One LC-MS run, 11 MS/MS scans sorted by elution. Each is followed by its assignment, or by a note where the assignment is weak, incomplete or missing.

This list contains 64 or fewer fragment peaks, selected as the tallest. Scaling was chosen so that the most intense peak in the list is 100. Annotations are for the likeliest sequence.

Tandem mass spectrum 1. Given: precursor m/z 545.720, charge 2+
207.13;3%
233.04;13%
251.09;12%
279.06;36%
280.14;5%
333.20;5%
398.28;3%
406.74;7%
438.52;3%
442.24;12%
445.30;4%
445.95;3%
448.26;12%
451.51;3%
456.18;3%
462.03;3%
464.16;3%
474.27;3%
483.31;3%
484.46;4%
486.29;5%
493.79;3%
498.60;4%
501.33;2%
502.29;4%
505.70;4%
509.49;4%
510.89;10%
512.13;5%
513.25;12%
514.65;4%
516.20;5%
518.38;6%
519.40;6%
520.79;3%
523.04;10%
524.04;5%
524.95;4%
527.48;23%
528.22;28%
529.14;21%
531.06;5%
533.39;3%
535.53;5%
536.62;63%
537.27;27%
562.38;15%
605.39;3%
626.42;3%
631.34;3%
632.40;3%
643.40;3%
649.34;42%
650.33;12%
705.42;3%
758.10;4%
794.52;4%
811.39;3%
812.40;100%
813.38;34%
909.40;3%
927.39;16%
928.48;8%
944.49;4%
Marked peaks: {"251.09": "a2", "279.06": "b2", "333.20": "y3", "406.74": "y7++", "442.24": "b3", "448.26": "y4", "536.62": "prec-H2O++", "562.38": "y5", "631.34": "y6-H2O", "632.40": "y6-NH3", "643.40": "b5", "649.34": "y6", "650.33": "y6 13C", "812.40": "y7", "813.38": "y7 13C", "909.40": "y8-H2O", "927.39": "y8", "928.48": "y8 13C", "944.49": "b8"}
Peptide call: YDYSNN[Deamidated]GEK, almost certain
Monoisotopic mass: 1089.4251 Da; Backbone bonds with an ion: 7 of 8; Residues the ladder does not order: G7-E8

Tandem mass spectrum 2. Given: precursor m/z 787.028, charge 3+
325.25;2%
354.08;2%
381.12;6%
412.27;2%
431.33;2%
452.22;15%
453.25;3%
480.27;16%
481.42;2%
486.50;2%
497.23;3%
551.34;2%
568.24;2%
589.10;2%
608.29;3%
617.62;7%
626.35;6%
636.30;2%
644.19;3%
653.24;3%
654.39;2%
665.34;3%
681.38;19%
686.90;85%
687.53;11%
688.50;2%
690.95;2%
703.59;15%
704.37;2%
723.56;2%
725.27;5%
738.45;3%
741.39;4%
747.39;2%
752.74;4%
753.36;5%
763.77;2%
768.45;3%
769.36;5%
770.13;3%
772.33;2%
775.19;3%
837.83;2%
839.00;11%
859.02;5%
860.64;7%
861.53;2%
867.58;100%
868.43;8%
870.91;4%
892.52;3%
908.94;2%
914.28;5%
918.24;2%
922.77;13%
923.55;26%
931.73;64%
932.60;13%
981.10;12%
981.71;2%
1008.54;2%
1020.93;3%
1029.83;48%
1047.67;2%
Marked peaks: {"381.12": "b4-H2O", "480.27": "b5-H2O", "481.42": "b5-H2O 13C", "626.35": "b6", "665.34": "b7-H2O", "686.90": "y21+++", "703.59": "y14++", "839.00": "y17++", "860.64": "y8", "861.53": "y8 13C", "867.58": "y18++", "922.77": "y19-H2O++ or y19-NH3++", "931.73": "y19++", "981.10": "y20++", "1029.83": "y21++"}
Peptide call: EGDPVQGDGVTAGSNN[Deamidated]GDTTPNKK, more likely than not; alternatively EGDPVQGDGVTAGSN[Deamidated]NGDTTPNKK, less likely; alternatively EGDPVQGDGVTAGSNNGDTTPN[Deamidated]KK, less likely

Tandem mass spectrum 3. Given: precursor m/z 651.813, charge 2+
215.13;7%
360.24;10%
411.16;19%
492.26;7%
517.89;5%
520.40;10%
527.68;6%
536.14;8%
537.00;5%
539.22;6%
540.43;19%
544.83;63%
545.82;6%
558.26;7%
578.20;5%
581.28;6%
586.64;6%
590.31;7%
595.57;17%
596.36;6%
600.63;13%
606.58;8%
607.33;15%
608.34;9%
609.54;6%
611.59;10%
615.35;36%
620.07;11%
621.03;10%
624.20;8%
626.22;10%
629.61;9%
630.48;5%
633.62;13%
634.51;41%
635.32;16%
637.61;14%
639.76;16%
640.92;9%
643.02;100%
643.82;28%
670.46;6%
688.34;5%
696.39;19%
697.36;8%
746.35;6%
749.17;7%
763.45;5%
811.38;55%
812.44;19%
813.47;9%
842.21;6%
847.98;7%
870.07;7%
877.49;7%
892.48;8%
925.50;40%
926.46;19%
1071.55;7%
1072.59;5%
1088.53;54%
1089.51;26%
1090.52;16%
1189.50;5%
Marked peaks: {"215.13": "b2", "360.24": "b3-H2O", "411.16": "y3", "492.26": "b4", "540.43": "y4", "544.83": "y9++", "590.31": "b5-NH3", "595.57": "y10++", "607.33": "b5", "643.02": "prec-H2O++", "696.39": "y6", "697.36": "y6 13C", "746.35": "b7-NH3", "763.45": "b7", "811.38": "y7", "812.44": "y7 13C", "892.48": "b8", "925.50": "y8", "926.46": "y8 13C", "1071.55": "y9-NH3", "1072.59": "y9-NH3 13C", "1088.53": "y9", "1089.51": "y9 13C", "1189.50": "y10"}
Peptide call: LTYNN[Deamidated]GVEYTK, almost certain
Monoisotopic mass: 1301.6139 Da; Backbone bonds with an ion: 7 of 10; Residues the ladder does not order: G6-V7, Y9-K11

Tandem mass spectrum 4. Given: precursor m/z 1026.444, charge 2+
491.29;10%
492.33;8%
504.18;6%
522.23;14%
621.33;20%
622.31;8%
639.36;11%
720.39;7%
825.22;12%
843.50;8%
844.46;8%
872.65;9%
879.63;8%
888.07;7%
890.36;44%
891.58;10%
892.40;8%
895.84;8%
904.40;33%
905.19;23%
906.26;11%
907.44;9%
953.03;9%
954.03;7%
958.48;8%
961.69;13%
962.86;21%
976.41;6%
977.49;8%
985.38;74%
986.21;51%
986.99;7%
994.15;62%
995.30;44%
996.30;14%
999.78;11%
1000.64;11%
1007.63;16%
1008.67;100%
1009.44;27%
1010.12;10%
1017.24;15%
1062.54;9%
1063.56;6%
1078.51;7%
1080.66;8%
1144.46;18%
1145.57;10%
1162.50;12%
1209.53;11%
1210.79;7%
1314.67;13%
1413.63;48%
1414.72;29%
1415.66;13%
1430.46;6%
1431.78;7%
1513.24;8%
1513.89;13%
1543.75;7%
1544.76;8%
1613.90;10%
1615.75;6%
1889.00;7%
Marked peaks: {"491.29": "y5", "522.23": "b5-H2O", "621.33": "b6-H2O", "639.36": "b6", "720.39": "y7", "825.22": "b8-H2O", "843.50": "b8", "888.07": "b18++", "890.36": "y9", "904.40": "y18++", "1017.24": "prec-H2O++", "1062.54": "y11", "1063.56": "y11 13C", "1144.46": "b11-H2O", "1145.57": "b11-H2O 13C", "1162.50": "b11", "1209.53": "y12", "1314.67": "b13-H2O", "1413.63": "y14", "1414.72": "y14 13C", "1543.75": "b15-H2O", "1544.76": "b15-NH3", "1613.90": "y16", "1615.75": "b16-NH3", "1889.00": "b19-NH3"}
Peptide call: EN[Deamidated]GHTVGFM[Oxidation]GDGINDAAAMK, highly likely
Monoisotopic mass: 2050.8724 Da; Backbone bonds with an ion: 9 of 19; Residues the ladder does not order: E1-N2, G3-H4, T5-V6, G7-F8, G10-D11, G12-I13, N14-D15, M19-K20

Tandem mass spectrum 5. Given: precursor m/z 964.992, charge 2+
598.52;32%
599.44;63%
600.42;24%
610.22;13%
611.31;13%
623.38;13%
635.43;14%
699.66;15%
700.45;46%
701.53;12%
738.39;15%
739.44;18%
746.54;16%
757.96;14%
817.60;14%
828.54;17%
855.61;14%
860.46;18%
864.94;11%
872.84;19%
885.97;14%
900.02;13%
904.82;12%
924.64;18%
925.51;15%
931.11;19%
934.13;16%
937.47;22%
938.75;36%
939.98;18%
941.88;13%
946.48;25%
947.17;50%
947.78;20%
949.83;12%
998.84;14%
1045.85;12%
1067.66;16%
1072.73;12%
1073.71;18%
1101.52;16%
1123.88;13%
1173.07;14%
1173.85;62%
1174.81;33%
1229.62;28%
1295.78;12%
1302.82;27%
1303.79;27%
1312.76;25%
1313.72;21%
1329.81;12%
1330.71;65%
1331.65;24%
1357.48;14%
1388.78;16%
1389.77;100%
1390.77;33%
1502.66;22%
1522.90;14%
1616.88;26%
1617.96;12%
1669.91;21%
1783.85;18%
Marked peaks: {"599.44": "y5", "600.42": "y5 13C", "700.45": "y6", "701.53": "y6 13C", "738.39": "b7-H2O", "739.44": "b7-NH3", "828.54": "y7", "1072.73": "y9", "1101.52": "b10", "1173.85": "y10", "1174.81": "y10 13C", "1229.62": "b11", "1302.82": "y11", "1303.79": "y11 13C", "1312.76": "b12-H2O", "1313.72": "b12-H2O 13C", "1330.71": "b12", "1331.65": "b12 13C", "1389.77": "y12", "1390.77": "y12 13C", "1522.90": "b14-H2O", "1616.88": "y14", "1617.96": "y14 13C", "1669.91": "b15"}
Peptide call: IAQNLSETDEQTPLQ[Deamidated]IK, highly likely
Monoisotopic mass: 1927.9739 Da; Backbone bonds with an ion: 9 of 16; Residues the ladder does not order: I1-Q3, N4-L5, D9-E10, P13-Q15, I16-K17

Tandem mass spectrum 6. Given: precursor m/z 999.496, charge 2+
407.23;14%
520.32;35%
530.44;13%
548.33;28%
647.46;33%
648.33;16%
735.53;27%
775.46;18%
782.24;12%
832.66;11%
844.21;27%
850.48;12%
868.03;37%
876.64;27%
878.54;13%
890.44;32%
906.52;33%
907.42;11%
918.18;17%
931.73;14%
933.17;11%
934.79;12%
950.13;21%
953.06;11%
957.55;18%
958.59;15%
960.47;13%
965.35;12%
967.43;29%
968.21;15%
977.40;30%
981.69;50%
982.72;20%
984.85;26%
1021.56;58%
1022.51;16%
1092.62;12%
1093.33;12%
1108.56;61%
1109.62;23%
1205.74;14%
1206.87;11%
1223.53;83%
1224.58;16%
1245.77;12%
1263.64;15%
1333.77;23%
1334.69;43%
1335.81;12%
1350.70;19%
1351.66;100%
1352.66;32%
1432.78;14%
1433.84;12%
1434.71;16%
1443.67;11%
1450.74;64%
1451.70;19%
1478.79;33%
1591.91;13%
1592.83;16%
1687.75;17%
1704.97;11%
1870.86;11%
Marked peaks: {"407.23": "y3", "520.32": "y4", "530.44": "b5-H2O", "548.33": "b5", "647.46": "b6", "735.53": "y6", "775.46": "b7", "876.64": "y16++", "890.44": "b8", "906.52": "y8", "907.42": "y8 13C", "960.47": "b9-NH3", "977.40": "b9", "1021.56": "y9", "1022.51": "y9 13C", "1092.62": "b10", "1108.56": "y10", "1109.62": "y10 13C", "1223.53": "y11", "1224.58": "y11 13C", "1263.64": "b12", "1350.70": "b13", "1351.66": "y12", "1352.66": "y12 13C", "1432.78": "y13-H2O", "1433.84": "y13-H2O 13C", "1450.74": "y13", "1451.70": "y13 13C", "1478.79": "b14", "1591.91": "b15", "1592.83": "b15 13C", "1704.97": "b16"}
Peptide call: FVSTLVQDSN[Deamidated]GNSQLIM[Oxidation]K, more likely than not; alternatively FVSTLVQDSNGN[Deamidated]SQLIM[Oxidation]K, less likely

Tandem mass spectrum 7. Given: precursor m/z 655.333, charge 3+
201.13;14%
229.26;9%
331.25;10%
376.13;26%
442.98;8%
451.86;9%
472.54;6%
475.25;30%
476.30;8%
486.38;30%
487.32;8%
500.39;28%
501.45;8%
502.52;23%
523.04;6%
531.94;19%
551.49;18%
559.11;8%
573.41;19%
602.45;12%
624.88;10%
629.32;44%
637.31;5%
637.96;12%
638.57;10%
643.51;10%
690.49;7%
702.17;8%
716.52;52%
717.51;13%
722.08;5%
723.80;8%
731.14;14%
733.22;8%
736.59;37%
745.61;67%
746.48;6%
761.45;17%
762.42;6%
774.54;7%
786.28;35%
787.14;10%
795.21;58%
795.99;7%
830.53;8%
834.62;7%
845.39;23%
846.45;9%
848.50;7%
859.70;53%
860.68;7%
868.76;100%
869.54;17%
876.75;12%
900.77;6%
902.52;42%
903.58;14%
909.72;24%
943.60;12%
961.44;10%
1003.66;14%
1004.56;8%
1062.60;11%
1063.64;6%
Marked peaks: {"201.13": "a2", "229.26": "b2", "376.13": "b3", "451.86": "y8++", "472.54": "b9-H2O++", "475.25": "b4", "476.30": "b4 13C", "500.39": "y4", "501.45": "y4 13C", "502.52": "y9++", "523.04": "b10-H2O++", "531.94": "b10++", "551.49": "b11-H2O++", "559.11": "y10++", "602.45": "y11++", "624.88": "b12++", "629.32": "y5", "637.96": "y12++", "690.49": "b6", "702.17": "y13++", "716.52": "y6", "717.51": "y6 13C", "736.59": "y14-H2O++", "745.61": "y14++", "761.45": "b7", "762.42": "b7 13C", "795.21": "y15++", "830.53": "b8-H2O", "845.39": "y7", "846.45": "y7 13C", "848.50": "b8", "859.70": "y16-H2O++", "868.76": "y16++", "902.52": "y8", "903.58": "y8 13C", "909.72": "b17++", "943.60": "b9-H2O", "961.44": "b9", "1003.66": "y9", "1004.56": "y9 13C", "1062.60": "b10", "1063.64": "b10 13C"}
Peptide call: DLFVSQASLTGESEPIE[Methyl]K, about even; alternatively DLFVSQASLTGESE[Methyl]PIEK, less likely

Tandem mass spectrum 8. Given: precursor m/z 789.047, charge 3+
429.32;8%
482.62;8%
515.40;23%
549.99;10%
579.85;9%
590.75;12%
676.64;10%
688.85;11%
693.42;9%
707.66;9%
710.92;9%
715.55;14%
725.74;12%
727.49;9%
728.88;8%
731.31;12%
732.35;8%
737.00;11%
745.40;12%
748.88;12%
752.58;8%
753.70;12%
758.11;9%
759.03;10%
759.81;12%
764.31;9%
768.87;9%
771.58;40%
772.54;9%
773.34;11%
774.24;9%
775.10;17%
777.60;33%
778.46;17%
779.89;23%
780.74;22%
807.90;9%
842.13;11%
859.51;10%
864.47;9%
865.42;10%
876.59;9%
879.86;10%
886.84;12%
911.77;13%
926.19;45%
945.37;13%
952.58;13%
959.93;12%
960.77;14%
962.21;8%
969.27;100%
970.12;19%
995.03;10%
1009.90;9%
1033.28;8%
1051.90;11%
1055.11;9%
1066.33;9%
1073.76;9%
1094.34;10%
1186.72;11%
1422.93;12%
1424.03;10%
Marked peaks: nothing assigned
Peptide call: no confident match

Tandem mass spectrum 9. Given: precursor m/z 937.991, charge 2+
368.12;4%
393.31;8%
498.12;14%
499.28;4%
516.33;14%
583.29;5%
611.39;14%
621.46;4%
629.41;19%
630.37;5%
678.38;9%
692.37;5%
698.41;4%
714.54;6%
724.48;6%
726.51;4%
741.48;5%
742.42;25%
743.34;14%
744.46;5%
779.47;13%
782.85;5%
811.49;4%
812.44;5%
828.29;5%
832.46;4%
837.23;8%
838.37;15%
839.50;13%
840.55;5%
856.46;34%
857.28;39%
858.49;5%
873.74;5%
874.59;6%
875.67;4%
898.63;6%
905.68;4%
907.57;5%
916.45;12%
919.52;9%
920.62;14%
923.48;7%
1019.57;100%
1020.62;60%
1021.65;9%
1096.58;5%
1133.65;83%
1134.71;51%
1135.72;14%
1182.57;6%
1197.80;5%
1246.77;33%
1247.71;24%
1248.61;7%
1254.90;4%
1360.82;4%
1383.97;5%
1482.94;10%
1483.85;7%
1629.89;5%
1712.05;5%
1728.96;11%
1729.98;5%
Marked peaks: {"393.31": "y3", "516.33": "b5", "611.39": "b6-H2O", "621.46": "y5", "629.41": "b6", "630.37": "b6 13C", "678.38": "y6", "714.54": "a7", "724.48": "b7-H2O", "742.42": "b7", "743.34": "b7 13C", "779.47": "y7", "838.37": "y15++ or b8-H2O", "856.46": "b8", "1019.57": "y9", "1020.62": "y9 13C", "1096.58": "b10", "1133.65": "y10", "1134.71": "y10 13C", "1197.80": "b11", "1246.77": "y11", "1247.71": "y11 13C", "1482.94": "b14", "1483.85": "b14 13C", "1629.89": "b15", "1712.05": "b16-NH3", "1728.96": "b16", "1729.98": "b16 13C"}
Peptide call: ISAEDIINPE[Methyl]TGEVFVK, highly likely
Monoisotopic mass: 1873.9673 Da; Backbone bonds with an ion: 10 of 16; Protein match: DNA-directed RNA polymerase subunit beta (rpoB, Q18CF1); Residues the ladder does not order: I1-D5, P9-E10, E13-V14

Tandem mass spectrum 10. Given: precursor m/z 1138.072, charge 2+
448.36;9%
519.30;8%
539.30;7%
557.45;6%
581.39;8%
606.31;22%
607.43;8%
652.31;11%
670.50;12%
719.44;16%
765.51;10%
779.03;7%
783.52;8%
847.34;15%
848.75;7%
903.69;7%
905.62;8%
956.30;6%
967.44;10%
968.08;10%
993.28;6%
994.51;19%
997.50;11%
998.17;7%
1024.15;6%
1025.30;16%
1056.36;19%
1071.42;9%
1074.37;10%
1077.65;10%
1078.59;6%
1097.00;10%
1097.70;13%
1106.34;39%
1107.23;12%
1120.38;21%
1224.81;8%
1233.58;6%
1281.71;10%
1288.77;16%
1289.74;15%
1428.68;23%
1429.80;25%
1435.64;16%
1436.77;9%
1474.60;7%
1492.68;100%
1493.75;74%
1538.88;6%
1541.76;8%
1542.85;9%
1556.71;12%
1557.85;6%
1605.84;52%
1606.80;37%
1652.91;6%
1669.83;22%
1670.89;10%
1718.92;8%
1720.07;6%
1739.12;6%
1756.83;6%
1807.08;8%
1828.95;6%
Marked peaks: {"448.36": "y4", "519.30": "y5", "539.30": "b6-H2O", "557.45": "b6", "606.31": "y6", "607.43": "y6 13C", "652.31": "b7-H2O", "670.50": "b7", "719.44": "y7", "765.51": "b8-H2O", "783.52": "b8", "847.34": "y9", "903.69": "y17++", "967.44": "y19++", "994.51": "y10", "1025.30": "y20++", "1281.71": "b12", "1428.68": "b13", "1429.80": "b13 13C", "1435.64": "y13", "1436.77": "y13 13C", "1474.60": "y14-H2O", "1492.68": "y14", "1493.75": "y14 13C", "1556.71": "b15", "1557.85": "b15 13C", "1605.84": "y15", "1606.80": "y15 13C", "1669.83": "b16", "1670.89": "b16 13C", "1718.92": "y16", "1720.07": "y16 13C", "1756.83": "b17"}
Peptide call: IIDGASILGM[Dioxidation]FMM[Oxidation]GALSATTVK, about even; alternatively IIDGASILGMFM[Dioxidation]M[Oxidation]GALSATTVK, less likely

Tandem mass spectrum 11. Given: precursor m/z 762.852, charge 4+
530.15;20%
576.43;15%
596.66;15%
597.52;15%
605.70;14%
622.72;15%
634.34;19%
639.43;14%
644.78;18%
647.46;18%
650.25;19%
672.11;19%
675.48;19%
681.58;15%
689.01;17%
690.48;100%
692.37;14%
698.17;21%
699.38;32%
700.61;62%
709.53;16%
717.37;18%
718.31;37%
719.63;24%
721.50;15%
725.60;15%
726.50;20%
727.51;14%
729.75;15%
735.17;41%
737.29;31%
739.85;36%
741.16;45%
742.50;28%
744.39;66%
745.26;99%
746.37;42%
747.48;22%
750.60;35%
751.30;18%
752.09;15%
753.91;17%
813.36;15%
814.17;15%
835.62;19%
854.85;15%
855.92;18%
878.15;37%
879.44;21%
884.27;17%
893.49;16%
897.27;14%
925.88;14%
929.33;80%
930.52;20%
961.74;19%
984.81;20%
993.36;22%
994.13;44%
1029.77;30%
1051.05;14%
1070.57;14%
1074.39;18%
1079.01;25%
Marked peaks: {"650.25": "y5", "690.48": "y13++", "721.50": "y6", "739.85": "y14++", "813.36": "y15++", "878.15": "y16++", "879.44": "y8", "893.49": "b8"}
Peptide call: GSDEDEFLSEAIEFVVESGQASASM[Oxidation]LQR picked at isotope +1, highly likely
Monoisotopic mass: 3046.3713 Da; Backbone bonds with an ion: 8 of 27; Residues the ladder does not order: G1-L8, S9-I12, V16-Q20, A21-S22, S24-R28

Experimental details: Species sampled: Clostridioides difficile 050-P50-2011. The study examines how Clostridioides difficile adapts to iron limitation and what role the ferric uptake regulator Fur plays, using transcriptomics, proteomics and metabolomics. Wild type and a fur mutant were grown in minimal medium with low (0.2 µM) or high (15 µM) iron and harvested in exponential phase. The proteins were cleaved with trypsin. The instrument was LTQ Orbitrap Elite, and the fragmentation method was CID. Fragments were measured at unit resolution, so match them within 0.5 m/z.